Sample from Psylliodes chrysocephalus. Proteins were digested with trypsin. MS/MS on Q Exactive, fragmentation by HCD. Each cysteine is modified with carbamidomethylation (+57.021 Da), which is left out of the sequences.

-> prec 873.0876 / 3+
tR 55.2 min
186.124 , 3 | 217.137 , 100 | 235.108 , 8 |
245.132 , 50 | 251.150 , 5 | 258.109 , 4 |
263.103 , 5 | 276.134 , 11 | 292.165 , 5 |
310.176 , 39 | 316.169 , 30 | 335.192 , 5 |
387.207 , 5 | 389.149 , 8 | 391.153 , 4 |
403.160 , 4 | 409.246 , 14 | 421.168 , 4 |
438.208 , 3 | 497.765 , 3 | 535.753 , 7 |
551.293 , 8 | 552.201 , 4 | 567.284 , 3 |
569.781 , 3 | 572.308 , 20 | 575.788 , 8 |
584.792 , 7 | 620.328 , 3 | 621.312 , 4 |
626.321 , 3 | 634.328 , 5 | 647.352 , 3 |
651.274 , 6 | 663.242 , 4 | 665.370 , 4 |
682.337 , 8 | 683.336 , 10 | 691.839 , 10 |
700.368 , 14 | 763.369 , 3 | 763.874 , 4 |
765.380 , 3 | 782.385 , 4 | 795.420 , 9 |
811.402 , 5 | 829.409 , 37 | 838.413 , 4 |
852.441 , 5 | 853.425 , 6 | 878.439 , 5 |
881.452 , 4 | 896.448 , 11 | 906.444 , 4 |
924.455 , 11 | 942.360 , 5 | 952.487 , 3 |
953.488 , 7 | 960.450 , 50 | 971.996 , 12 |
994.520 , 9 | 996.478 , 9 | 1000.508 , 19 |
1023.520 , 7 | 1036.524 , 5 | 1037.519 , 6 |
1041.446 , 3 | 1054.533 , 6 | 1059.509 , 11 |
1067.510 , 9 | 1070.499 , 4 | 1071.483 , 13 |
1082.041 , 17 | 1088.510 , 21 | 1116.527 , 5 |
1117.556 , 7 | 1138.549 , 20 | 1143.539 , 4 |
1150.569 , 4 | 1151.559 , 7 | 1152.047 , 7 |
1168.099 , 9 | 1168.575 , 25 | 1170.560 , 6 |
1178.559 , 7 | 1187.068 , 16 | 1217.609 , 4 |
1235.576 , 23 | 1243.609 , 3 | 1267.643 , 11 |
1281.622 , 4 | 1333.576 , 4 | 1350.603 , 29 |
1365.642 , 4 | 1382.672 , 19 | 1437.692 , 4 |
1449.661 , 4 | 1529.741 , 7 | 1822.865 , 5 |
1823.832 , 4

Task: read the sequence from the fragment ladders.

For precursor m/z 873.0876 and charge 3+: neutral mass 2616.241 Da.

y ladder, starting at 19.018 for water plus a proton, read from the C-terminus:
y2 310.176: +291.158 = a gap consistent with K + Y
y3 409.246: +99.070 = V
y4 572.308: +163.062 = Y
y5 700.368: +128.060 = Q
y6 829.409: +129.041 = E
y7 960.450: +131.041 = M
y8 1088.510: +128.060 = Q
y9 1235.576: +147.066 = F
y10 1350.603: +115.027 = D
y11 1449.661: +99.058 = V
From the last y ion to the intact peptide (MH+): 1167.59 = a stretch that the mass alone does not identify

In the b series, reading runs from the N-terminus and begins at a proton (1.007):
b2 245.132: +244.125 = a gap consistent with F + P, or L/I + M
b3 316.169: +71.037 = A
b4 387.207: +71.038 = A
b 682.337: +295.130 = a stretch that the mass alone does not identify
b 795.420: +113.083 = L/I
b 852.441: +57.021 = G
b 953.488: +101.047 = T
b 1054.533: +101.045 = T
b 1168.575: +114.042 = N
b 1267.643: +99.068 = V
b 1382.672: +115.029 = D
b 1529.741: +147.069 = F

That gives <244.125>AA<295.130>LGTTNVDFQMEQYV<291.158>; these steps do not settle the rest. I and L are not distinguished.

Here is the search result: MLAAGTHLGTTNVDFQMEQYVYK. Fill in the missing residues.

The gap of 244.125 is ML, calculated 244.125.
The gap of 295.130 is GTH, calculated 295.128.
The gap of 291.158 is YK, calculated 291.158.
The peptide's calculated mass is 2616.235 Da.

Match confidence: 0.99
Fragment annotation:
ion	m/z
y2+ +YK	310.176
y3+ +V	409.246
y4+ +Y	572.308
y5+ +Q	700.368
y6+ +E	829.409
y7+ +M	960.450
y8+ +Q	1088.510
y9+ +F	1235.576
y10+ +D	1350.603
y11+ +V	1449.661
y21++	1187.068
y22++ +L	1243.609
b2+ +ML	245.132
b3+ +A	316.169
b4+ +A	387.207
b7+ +GTH	682.337
b8+ +L	795.420
b9+ +G	852.441
b10+ +T	953.488
b11+ +T	1054.533
b12+ +N	1168.575
b12++	584.792
b13+ +V	1267.643
b13++	634.328
b14+ +D	1382.672
b14++	691.839
b15+ +F	1529.741
b15++	765.380
y2-H2O+	292.165
y5-NH3+	683.336
y6-H2O+	811.402
y8-H2O+	1070.499
y8-NH3+	1071.483
y8-H2O++	535.753
y10-NH3+	1333.576
y21-NH3++	1178.559
b11-H2O+	1036.524
b12-H2O+	1150.569
b12-H2O++	575.788
b14-NH3+	1365.642
a2+	217.137
int(DF-CO)	235.108
int(HL)	251.150
int(EQ)	258.109
int(DF)	263.103
int(FQ)	276.134
int(QME)	389.149
b11-H2O+ 13C	1037.519